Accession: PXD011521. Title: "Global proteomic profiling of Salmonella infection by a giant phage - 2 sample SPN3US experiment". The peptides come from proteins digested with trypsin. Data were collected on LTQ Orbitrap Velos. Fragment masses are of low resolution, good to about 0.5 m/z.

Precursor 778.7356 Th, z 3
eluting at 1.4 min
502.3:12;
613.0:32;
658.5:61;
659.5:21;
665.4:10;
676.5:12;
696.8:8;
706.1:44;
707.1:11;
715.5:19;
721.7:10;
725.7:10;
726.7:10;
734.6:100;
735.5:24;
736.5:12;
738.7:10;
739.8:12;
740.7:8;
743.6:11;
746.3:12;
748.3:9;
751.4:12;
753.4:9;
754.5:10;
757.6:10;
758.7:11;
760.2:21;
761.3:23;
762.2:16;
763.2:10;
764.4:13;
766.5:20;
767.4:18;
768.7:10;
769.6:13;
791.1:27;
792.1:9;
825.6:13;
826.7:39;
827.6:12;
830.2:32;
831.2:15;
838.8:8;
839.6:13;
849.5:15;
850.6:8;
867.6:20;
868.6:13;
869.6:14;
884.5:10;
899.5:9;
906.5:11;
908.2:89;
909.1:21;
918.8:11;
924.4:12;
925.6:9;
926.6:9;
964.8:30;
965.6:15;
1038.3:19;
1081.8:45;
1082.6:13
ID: TASFLYALGWTQHSIGAQNIR
Chance of being right: 99%
Formula: C106H160N30O30; Matched intensity: 49%; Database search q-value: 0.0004; Stretches of unproven order: T1-A2, T11-I15, G16-R21
What each peak is: 613.0 y11++, 658.5 y6+, 659.5 y6+ isotope, 706.1 y12++, 734.6 y13++, 754.5 b7+ or y7-NH3+, 791.1 y14++, 826.7 y15++, 830.2 b15-H2O++, 867.6 b16++ or b8+, 908.2 y16++, 924.4 b9+, 925.6 b9+ isotope, 964.8 y17++, 1038.3 y18++, 1081.8 y19++